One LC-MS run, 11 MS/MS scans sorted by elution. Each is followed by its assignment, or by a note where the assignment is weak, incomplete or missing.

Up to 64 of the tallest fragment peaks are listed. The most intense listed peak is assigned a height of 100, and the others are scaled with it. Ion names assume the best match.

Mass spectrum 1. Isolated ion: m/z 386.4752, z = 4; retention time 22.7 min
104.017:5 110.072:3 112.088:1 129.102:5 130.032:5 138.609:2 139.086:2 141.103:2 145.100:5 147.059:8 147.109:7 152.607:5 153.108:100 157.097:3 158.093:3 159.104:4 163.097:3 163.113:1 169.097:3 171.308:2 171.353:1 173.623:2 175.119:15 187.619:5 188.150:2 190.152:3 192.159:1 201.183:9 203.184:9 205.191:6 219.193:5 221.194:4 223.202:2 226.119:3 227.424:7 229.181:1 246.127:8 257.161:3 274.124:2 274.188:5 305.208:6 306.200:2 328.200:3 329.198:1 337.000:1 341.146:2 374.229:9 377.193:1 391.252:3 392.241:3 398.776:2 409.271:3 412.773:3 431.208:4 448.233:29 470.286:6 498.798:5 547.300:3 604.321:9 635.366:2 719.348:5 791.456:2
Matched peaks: immonium R-NH3 at 112.088, y1-NH3 at 158.093, y1 at 175.119, y2-NH3 at 257.161, y2 at 274.188, b1 at 392.241, b2 2+ at 412.773, y3-NH3 at 431.208, y3 at 448.233, b3 2+ at 470.286, b4 2+ at 498.798, y4 at 547.300, y5 at 604.321, b6 2+ at 635.366, y6 at 719.348
Peptide: [+304.2054]-SK[+304.2054]DGVC[+71.0371]VR
How sure: 75%
Other possibilities: another sequence or form, probability 25%

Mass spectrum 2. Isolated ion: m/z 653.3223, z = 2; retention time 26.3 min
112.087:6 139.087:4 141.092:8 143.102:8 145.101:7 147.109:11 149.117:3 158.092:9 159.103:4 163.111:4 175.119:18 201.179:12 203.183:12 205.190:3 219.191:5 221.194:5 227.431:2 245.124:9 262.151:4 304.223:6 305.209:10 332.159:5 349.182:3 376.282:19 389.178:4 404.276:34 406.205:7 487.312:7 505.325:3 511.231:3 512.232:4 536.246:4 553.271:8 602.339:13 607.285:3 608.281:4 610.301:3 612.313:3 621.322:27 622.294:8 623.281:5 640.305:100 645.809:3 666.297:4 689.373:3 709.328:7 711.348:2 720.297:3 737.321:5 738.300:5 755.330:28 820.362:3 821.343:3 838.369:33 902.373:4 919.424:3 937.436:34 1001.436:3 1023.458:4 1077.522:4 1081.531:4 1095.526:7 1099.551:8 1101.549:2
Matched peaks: immonium R-NH3 at 112.087, y1-NH3 at 158.092, y1 at 175.119, y2-NH3 at 245.124, y2 at 262.151, y3-NH3 at 332.159, y3 at 349.182, a1 at 376.282, y4-NH3 at 389.178, b1 at 404.276, y4 at 406.205, y5-NH3 at 536.246, y5 at 553.271, precursor-CH4SO 2+ at 621.322, y6-H2O at 622.294, y6-NH3 at 623.281, y6 at 640.305, b4-CH4SO at 689.373, y7-H2O at 737.321, y7-NH3 at 738.300, y7 at 755.330, y8-CH4SO at 838.369, y8 at 902.373
Peptide: [+304.2054]-VM[+15.9949]N[+0.9840]SFGSSR
How sure: 99%
Elemental formula: C47[13C]7H88N15[15N]O19S; Backbone bonds with an ion: 8 of 8

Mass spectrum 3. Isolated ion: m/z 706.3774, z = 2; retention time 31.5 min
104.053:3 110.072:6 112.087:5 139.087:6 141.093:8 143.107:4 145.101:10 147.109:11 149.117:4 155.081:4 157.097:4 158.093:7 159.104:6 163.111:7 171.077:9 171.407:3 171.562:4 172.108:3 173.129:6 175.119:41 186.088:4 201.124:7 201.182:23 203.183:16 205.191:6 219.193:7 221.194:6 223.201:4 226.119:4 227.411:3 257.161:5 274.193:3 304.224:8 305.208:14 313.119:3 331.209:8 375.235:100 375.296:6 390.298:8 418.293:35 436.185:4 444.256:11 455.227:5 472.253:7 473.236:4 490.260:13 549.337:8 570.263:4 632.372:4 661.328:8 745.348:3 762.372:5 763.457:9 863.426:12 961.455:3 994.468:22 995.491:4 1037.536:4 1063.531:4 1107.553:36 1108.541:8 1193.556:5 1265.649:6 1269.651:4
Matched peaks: immonium M at 104.053, immonium R-NH3 at 112.087, y1-NH3 at 158.093, TV-CO internal at 173.129, y1 at 175.119, TV internal at 201.124, y2-NH3 at 257.161, y2 at 274.193, y3 at 375.235, a1 at 390.298, b1 at 418.293, y4-H2O at 472.253, y4-NH3 at 473.236, y4 at 490.260, b2 at 549.337, b3-H2O at 632.372, y6 at 661.328, y7-NH3 at 745.348, y7 at 762.372, y8 at 863.426, y9 at 994.468, b7 at 1037.536
Peptide: [+304.2054]-LMTTGNN[+0.9840]TVR
How sure: 99%
Elemental formula: C51[13C]7H102N17[15N]O20S; Backbone bonds with an ion: 8 of 9

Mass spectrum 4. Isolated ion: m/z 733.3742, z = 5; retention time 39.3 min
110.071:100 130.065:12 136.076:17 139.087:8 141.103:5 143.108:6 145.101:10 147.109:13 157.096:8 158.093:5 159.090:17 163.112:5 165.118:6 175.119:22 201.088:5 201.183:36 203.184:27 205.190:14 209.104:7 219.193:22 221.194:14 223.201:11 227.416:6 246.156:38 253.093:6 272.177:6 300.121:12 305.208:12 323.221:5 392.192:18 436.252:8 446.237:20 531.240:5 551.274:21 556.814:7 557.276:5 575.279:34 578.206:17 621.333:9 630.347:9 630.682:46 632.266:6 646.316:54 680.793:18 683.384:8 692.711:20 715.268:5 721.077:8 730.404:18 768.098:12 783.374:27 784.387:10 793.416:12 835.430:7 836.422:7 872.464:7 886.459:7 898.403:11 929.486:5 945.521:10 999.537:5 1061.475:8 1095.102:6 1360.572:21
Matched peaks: immonium H at 110.071, immonium Y at 136.076, y1-NH3 at 158.093, immonium W at 159.090, y1 at 175.119, AE internal at 201.088, HA internal at 209.104, y2 at 246.156, DH internal at 253.093, PSD internal at 300.121, y7 2+ at 392.192, b1 at 436.252, y4 at 446.237, y9 2+ at 531.240, b2 at 551.274, b4 2+ at 556.814, y5-H2O at 557.276, y5 at 575.279, PSDYD internal at 578.206, b5 2+ at 621.333, b8 3+ at 630.682, y11 2+ at 632.266, y6 at 646.316, y12 2+ at 680.793, b9 3+ at 692.711, PSDYDH internal at 715.268, b10 3+ at 730.404, b11 3+ at 768.098, y7 at 783.374, y8 at 898.403, b8 2+ at 945.521, y9 at 1061.475, b10 2+ at 1095.102, y12 at 1360.572
Peptide: [+304.2054]-MDK[+304.2054]EETK[+304.2054]DWILPSDYDHAEAEAR isolated at M+1
How sure: 99%
Elemental formula: C139[13C]21H249N40[15N]3O52S; Backbone bonds with an ion: 17 of 22

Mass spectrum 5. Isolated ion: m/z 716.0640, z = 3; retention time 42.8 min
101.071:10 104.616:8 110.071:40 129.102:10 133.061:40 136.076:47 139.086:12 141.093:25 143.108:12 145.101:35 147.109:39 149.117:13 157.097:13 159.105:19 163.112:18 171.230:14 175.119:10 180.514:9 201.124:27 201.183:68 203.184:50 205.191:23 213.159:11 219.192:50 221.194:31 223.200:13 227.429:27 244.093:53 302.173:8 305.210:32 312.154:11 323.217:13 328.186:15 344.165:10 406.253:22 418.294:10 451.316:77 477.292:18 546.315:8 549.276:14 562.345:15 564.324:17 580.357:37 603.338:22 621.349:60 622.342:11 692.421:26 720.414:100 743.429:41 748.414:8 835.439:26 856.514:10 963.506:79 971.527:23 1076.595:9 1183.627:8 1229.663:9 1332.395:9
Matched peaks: immonium Q at 101.071, GV-CO internal at 129.102, immonium Y at 136.076, GV internal at 157.097, LV internal at 213.159, N[+0.9840]Q internal at 244.093, tag ion at 305.210, LVD internal at 328.186, b1 at 406.253, y1 at 451.316, b2 at 477.292, b3-H2O at 546.315, y2-H2O at 562.345, b3 at 564.324, y2 at 580.357, b4-H2O at 603.338, b4 at 621.349, a5 at 692.421, b5 at 720.414, y3 at 743.429, b6 at 835.439, y4 at 856.514, b7 at 963.506, y5 at 971.527, b8 at 1076.595
Peptide: [+304.2054]-TASGVN[+0.9840]QLVDIYEK[+304.2054]
How sure: 99%
Elemental formula: C81[13C]14H156N22[15N]2O31; Backbone bonds with an ion: 13 of 13; From protein: Calcium voltage-gated channel auxiliary subunit alpha2delta 1 (CACNA2D1, A0A452FSE8)

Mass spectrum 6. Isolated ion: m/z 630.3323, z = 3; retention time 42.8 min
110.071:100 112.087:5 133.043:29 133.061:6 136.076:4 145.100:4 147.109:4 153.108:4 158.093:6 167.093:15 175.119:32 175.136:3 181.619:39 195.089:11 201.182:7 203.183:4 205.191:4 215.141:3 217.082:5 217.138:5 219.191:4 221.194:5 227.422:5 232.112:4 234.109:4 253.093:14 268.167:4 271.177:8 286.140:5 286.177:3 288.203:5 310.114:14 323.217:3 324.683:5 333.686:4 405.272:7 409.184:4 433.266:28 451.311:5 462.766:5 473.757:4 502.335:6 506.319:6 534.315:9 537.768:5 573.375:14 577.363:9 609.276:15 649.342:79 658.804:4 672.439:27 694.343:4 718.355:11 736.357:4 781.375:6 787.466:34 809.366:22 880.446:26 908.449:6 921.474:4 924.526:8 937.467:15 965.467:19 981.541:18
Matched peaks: no ion series assigned
Peptide: no reliable match

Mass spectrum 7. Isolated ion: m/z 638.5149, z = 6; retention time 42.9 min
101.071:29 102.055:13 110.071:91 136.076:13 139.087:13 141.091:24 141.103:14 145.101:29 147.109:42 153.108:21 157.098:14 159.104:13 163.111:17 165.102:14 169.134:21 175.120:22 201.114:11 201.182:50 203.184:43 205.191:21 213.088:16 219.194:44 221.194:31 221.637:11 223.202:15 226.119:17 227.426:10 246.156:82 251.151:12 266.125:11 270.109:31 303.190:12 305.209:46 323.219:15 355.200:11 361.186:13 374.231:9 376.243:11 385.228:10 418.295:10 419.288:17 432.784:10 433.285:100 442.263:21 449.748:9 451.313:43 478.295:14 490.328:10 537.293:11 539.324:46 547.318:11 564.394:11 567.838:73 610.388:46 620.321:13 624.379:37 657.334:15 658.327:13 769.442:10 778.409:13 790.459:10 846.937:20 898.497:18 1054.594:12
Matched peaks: immonium Q at 101.071, immonium E at 102.055, immonium H at 110.071, y1 at 175.120, y2 at 246.156, PDG internal at 270.109, tag ion at 305.209, y3 at 361.186, b2 2+ at 433.285, b4 2+ at 539.324, b5 2+ at 567.838, b6 2+ at 624.379, y11 2+ at 778.409, y12 2+ at 846.937, y7 at 1054.594
Peptide: [+304.2054]-QK[+304.2054]PDGIFQEDGPVIHQEMIGGFK[+304.2054]DAR isolated at M+1
How sure: 90%
Elemental formula: C149[13C]21H270N45[15N]3O49S; Backbone bonds with an ion: 10 of 25

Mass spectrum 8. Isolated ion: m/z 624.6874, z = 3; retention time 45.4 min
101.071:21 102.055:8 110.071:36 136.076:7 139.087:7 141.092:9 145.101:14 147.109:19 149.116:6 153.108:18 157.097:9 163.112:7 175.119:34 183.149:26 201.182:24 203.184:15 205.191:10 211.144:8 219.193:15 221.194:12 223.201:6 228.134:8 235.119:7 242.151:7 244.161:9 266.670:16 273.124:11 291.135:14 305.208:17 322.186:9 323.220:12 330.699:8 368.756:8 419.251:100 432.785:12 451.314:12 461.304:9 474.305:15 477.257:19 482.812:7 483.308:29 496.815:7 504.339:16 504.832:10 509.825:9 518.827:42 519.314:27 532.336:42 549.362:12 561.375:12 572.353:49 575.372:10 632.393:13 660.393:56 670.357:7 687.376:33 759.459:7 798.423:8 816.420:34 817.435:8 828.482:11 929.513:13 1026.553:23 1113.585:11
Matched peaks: immonium Q at 101.071, immonium E at 102.055, y1 at 175.119, PL-CO internal at 183.149, PL internal at 211.144, QV internal at 228.134, LQ internal at 242.151, b1 at 419.251, a2 at 504.339, b2 at 532.336, y5 at 572.353, a3 at 632.393, b3 at 660.393, y6-NH3 at 670.357, y6 at 687.376, b4 at 759.459, y7-H2O at 798.423, y7 at 816.420, b5-H2O at 828.482, y8 at 929.513, y9 at 1026.553, y10 at 1113.585
Peptide: [+304.2054]-NLQVSPLEN[+0.9840]GNLIR
How sure: 98%
Elemental formula: C74[13C]7H138N23[15N]O26; Backbone bonds with an ion: 10 of 13

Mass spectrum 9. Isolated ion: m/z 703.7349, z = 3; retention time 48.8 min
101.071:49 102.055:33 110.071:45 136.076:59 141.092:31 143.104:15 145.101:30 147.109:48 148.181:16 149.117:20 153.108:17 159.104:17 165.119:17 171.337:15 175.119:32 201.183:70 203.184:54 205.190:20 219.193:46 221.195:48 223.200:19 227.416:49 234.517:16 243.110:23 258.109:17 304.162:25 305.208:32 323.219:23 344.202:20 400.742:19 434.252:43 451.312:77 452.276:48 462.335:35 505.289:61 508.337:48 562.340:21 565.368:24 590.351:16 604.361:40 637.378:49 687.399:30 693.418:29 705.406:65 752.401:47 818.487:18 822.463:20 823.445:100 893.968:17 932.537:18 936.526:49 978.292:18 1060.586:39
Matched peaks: immonium Q at 101.071, immonium E at 102.055, b1 at 434.252, y1 at 451.312, b2 at 505.289, b3 at 604.361, y2 at 637.378, b4-H2O at 687.399, b4 at 705.406, y3 at 752.401, b5 at 818.487, y4 at 823.445, b6 at 932.537, y5 at 936.526, b7 at 1060.586
Peptide: [+304.2054]-EAVTINQLLADE[+57.0215]K[+304.2054]
How sure: 75%
Other possibilities: another sequence or form, probability 25%

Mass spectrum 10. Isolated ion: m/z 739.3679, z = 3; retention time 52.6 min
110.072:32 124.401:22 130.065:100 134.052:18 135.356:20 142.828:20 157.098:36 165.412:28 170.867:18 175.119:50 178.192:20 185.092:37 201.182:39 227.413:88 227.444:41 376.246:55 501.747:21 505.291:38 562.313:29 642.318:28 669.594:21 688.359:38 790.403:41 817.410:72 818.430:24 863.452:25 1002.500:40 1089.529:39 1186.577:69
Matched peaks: SP-CO internal at 157.098, y1 at 175.119, SP internal at 185.092, b1 at 376.246, y8 2+ at 501.747, b2 at 505.291, b3 at 562.313, y11 2+ at 642.318, y6 at 790.403, b5-H2O at 817.410, y8 at 1002.500, y9 at 1089.529, y10 at 1186.577
Peptide: [+304.2054]-AEGWSPPPSPDMEELLR isolated at M+1
How sure: 99%
Elemental formula: C91[13C]7H151N24[15N]O31S; Backbone bonds with an ion: 9 of 16; From protein: WD repeat-containing protein 81 (WDR81, A0A452G9D8)

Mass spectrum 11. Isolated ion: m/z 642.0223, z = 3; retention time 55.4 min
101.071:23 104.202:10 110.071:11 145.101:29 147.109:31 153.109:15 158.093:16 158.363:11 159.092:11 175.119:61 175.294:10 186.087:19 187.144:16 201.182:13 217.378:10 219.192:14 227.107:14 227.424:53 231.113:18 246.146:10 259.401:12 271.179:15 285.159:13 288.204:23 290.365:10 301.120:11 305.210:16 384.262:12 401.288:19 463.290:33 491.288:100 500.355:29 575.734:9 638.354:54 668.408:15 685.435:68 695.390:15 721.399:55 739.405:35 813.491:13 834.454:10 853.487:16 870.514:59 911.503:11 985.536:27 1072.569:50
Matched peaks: immonium Q at 101.071, y1-NH3 at 158.093, immonium W at 159.092, y1 at 175.119, GQ internal at 186.087, y2-NH3 at 271.179, y2 at 288.204, tag ion at 305.210, y3-NH3 at 384.262, y3 at 401.288, a1 at 463.290, b1 at 491.288, y4 at 500.355, b2 at 638.354, y6-NH3 at 668.408, y6 at 685.435, b3-H2O at 721.399, b3 at 739.405, y7 at 813.491, y8-NH3 at 853.487, y8 at 870.514, y9 at 985.536, y10 at 1072.569
Peptide: [+304.2054]-WFTLSN[+0.9840]GQGQVLLR
How sure: 90%
Elemental formula: C81[13C]7H138N23[15N]O24; Backbone bonds with an ion: 12 of 13; From protein: Extended synaptotagmin-1 (ESYT1, A0A452FSJ8)

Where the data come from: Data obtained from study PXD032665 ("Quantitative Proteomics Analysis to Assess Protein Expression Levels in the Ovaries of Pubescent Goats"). Sampled organism(s): Capra hircus. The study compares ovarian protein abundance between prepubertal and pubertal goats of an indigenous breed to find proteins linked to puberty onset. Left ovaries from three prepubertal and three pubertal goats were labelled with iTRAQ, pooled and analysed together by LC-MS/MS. The sample: strain: Anhui white goat; material: ovary; itraq mix: prepubertal and pubertal ovaries. The protease used was trypsin. Run on Q Exactive HF.